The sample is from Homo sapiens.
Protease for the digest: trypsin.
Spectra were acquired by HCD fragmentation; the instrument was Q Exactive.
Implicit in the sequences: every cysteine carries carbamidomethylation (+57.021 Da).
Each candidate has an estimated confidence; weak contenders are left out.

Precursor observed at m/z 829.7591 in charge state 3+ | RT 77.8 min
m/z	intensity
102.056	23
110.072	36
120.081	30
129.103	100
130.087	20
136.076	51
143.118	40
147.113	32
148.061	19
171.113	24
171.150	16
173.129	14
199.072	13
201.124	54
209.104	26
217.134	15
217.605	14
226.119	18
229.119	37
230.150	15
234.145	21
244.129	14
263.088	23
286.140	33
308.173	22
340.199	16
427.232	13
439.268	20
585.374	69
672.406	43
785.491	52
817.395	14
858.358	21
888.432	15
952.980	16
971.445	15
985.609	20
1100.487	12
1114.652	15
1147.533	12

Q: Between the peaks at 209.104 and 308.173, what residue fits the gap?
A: The interval measures 99.069 and matches valine (V), residue mass 99.068.

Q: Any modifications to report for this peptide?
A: Yes. What should be reported: a diglycine remnant of ubiquitin on K19.

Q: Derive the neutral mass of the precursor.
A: The neutral mass is 2486.255 Da, from (m/z − 1.00728) × 3.

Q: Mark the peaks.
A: 147.113 is y1, 585.374 is y4, 672.406 is y5, 785.491 is y6, 985.609 is y8, 1114.652 is y9, 209.104 is b2, 308.173 is b3, 858.358 is b7, 971.445 is b8, 1100.487 is b9, 129.103 is y1-H2O, 130.087 is y1-NH3, 427.232 is int. SPK[GG], 439.268 is int. PK[GG]V, 102.056 is immonium E, 110.072 is immonium H, 120.081 is immonium F

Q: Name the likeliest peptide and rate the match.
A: AHVFECNLESSVESIISPK[GG]VK
Probability: 99%

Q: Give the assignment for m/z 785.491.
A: The ion at m/z 785.491 is y6, corresponding to the last 6 residues (ISPKVK), charge 1+.